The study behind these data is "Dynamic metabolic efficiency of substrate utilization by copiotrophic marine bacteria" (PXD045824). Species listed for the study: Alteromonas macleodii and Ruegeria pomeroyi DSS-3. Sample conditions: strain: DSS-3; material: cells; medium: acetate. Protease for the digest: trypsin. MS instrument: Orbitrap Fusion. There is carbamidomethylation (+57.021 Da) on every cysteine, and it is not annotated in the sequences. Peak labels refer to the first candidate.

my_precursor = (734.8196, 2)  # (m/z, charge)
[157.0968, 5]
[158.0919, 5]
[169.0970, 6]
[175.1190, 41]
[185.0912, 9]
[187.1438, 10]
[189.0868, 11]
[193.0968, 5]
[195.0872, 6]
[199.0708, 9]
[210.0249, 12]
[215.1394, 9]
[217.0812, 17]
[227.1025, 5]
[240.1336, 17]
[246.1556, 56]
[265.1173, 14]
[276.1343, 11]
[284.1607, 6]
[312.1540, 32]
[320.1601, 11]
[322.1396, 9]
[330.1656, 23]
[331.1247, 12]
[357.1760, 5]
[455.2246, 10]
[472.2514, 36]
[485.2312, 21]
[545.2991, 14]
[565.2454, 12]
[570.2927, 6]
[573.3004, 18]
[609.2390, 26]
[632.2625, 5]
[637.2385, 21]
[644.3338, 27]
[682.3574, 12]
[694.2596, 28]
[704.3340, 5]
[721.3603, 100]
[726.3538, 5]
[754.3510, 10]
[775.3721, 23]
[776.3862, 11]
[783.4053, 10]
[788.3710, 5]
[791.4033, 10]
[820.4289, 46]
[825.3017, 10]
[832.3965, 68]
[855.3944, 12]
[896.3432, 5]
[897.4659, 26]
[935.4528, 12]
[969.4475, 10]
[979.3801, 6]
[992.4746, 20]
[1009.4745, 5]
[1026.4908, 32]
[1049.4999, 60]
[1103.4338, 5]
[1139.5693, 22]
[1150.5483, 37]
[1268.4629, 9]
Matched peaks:
y1-NH3	158.0919
y1	175.1190
y2	246.1556
a3	312.1540
b3-H2O	322.1396
y4-NH3	455.2246
y4	472.2514
y9^2	485.2312
y10^2	565.2454
y5	573.3004
b5	637.2385
y6	644.3338
b6	694.2596
y7	775.3721
b7	825.3017
y8	832.3965
b8	896.3432
y9	969.4475
b9-H2O	979.3801
Hits:
#1 (-17.03)-QLDCHGMATPEAR (0.99)
Formula: C59H93N19O21S2
Calculated monoisotopic mass: 1467.6235 Da
Bond coverage: 9 of 12
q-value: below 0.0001
Protein match: Glucose-6-phosphate 1-dehydrogenase (zwf-2, Q5LP19)
Location: 131-143
Organism: Ruegeria pomeroyi
Stretches of unproven order: Q1-D3, P10-E11
Further peaks fit a co-eluting peptide: VGYTGGDVPNATYR (2+, m/z 735.35): b2 157.0968, b3 320.1601, y6 721.3603, y7 820.4289, y8 935.4528, y9 992.4746, y10 1049.4999, y11 1150.5483